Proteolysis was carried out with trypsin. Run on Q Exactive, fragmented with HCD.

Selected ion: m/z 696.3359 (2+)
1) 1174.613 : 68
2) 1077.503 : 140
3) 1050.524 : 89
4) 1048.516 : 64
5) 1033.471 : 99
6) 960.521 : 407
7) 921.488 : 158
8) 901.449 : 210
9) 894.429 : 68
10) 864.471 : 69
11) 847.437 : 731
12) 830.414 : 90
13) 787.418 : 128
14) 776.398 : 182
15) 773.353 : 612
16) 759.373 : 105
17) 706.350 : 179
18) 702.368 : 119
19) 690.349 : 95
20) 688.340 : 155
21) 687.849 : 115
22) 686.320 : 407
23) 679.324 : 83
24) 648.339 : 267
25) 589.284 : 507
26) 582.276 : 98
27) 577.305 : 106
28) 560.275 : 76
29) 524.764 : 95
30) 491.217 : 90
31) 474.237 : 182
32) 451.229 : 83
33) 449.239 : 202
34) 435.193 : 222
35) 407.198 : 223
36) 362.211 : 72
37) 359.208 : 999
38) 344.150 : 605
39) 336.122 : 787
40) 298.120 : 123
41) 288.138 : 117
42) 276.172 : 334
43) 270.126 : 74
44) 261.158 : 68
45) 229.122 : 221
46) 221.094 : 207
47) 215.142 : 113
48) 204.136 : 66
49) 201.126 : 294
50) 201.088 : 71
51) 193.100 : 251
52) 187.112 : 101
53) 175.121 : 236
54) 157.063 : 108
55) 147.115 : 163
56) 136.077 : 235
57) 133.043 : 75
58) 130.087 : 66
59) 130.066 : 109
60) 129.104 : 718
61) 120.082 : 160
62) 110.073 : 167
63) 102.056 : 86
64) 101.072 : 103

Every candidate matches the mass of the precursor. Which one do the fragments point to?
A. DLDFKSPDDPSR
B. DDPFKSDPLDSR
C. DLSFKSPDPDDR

Select A (DLDFKSPDDPSR). Per candidate, the matched b and y ions number 14 for A, 1 for B and 3 for C.

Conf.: secure, 99%
Explained peaks: [(359.21, "y3"), (773.35, "y7"), (344.15, "b3"), (686.32, "y6"), (201.13, "a2"), (175.12, "y1"), (229.12, "b2"), (901.45, "y8"), (474.24, "y4"), (706.35, "b6"), (120.08, "Imm-F"), (688.34, "b6-H2O"), (582.28, "y10++"), (524.76, "y9++"), (491.22, "b4"), (451.23, "y8++"), (1048.52, "y9")]